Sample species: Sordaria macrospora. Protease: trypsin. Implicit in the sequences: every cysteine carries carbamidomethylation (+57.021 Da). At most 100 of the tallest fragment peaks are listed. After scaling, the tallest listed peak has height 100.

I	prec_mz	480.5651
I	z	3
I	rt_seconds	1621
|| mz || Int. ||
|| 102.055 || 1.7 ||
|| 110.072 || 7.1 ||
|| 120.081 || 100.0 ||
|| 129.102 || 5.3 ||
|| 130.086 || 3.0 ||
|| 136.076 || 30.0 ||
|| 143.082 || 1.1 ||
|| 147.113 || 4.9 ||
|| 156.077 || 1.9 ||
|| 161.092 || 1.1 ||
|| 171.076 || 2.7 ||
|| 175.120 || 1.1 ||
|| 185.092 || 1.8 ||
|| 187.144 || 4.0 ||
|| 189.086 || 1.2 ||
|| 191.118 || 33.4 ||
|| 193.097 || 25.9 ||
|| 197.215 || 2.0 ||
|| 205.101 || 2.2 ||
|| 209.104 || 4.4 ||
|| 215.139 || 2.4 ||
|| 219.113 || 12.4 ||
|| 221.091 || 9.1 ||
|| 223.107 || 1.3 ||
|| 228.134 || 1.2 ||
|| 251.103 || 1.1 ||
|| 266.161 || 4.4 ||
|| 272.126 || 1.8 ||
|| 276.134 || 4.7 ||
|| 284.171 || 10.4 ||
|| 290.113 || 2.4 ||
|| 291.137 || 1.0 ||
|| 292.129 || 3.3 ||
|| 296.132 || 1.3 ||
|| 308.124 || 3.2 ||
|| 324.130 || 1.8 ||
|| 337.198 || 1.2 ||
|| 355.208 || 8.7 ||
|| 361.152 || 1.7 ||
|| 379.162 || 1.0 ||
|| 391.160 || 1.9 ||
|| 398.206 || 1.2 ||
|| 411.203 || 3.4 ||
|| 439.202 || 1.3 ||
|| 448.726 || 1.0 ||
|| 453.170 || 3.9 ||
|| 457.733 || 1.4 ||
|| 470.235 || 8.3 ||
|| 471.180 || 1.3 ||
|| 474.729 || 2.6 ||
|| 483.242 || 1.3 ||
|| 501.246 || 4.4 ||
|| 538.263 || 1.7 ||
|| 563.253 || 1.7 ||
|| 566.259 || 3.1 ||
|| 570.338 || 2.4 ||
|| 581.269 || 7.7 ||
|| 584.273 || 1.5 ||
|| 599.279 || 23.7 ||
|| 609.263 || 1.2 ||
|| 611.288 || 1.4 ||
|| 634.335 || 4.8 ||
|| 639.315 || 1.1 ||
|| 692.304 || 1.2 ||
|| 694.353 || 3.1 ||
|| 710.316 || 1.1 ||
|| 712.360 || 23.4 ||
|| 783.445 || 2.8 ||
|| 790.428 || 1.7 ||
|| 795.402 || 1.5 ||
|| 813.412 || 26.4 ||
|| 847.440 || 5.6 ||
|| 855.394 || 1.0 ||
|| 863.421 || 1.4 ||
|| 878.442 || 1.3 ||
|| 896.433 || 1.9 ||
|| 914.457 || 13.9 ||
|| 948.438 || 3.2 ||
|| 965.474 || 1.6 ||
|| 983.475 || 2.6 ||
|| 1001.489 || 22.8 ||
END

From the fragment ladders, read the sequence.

Precursor record: m/z 480.5651 | charge 3+ | neutral mass 1438.673 Da.

Reading the y ions from the C-terminus, with water plus a proton (19.018) as the start:
y1 147.113: +128.095 = K
y2 284.171: +137.058 = H
y3 355.208: +71.037 = A
y4 470.235: +115.027 = D
y5 599.279: +129.044 = E
y6 712.360: +113.081 = L/I
y7 813.412: +101.052 = T
y8 914.457: +101.045 = T
y9 1001.489: +87.032 = S
Step from the final y ion to the whole peptide (MH+): 438.19 = a gap, left open

b fragments, read from the N-terminus, starting with one proton (1.007):
b2 219.113: +218.106 = a gap consistent with A + F
b3 276.134: +57.021 = G
b4 439.202: +163.068 = Y

Together the steps give [gap 218.106]GYSTTLEDAHK, with each open stretch written as its mass. Leu and Ile weigh the same, so both are written L.

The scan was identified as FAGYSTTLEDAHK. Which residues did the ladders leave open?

Gap 218.106 -> FA (218.106)
Peptide mass: 1438.673 Da (calculated).

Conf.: 99%
Identified fragments: Imm-F 120.081; a(2) 191.118; Imm-Y 136.076; y(7) 813.412; internal GY-CO 193.097; y(5) 599.279; y(6) 712.360; y(9) 1001.489; y(8) 914.457; b(2) 219.113; y(2) 284.171; internal GY 221.091; y(3) 355.208; y(4) 470.235; y(5)-H2O 581.269; Imm-H 110.072; y(1)-H2O 129.102; y(1) 147.113; b(3) 276.134; y(9)^2 501.246; y(2)-H2O 266.161; internal AH 209.104; internal TL-CO 187.144; internal EDAH 453.170; a(4) 411.203; internal AGY 292.129; internal GYS 308.124; y(6)-H2O 694.353; y(1)-NH3 130.086; internal ST-H2O 171.076; y(9)-H2O 983.475; internal TL 215.139; internal GYS-H2O 290.113; internal DAH 324.130; Imm-E 102.055; y(7)-H2O 795.402; y(11)^2 611.288; y(8)^2 457.733; b(4) 439.202; internal YS-CO 223.107; internal ST 189.086; b(6)-H2O 609.263; y(7)-H2O^2 398.206; y(3)-H2O 337.198; internal ST-CO 161.092; b(7)-H2O 710.316; internal YS 251.103; internal AGYS 379.162; y(5)-H2O^2 291.137; y(8)-H2O^2 448.726
Another precursor seems to contribute: IGGVGM(ox)VVGR, 2+, precursor 480.77. Ions: y(1) 175.120; b(3) 228.134; y(6) 634.335; y(8) 790.428; y(9) 847.440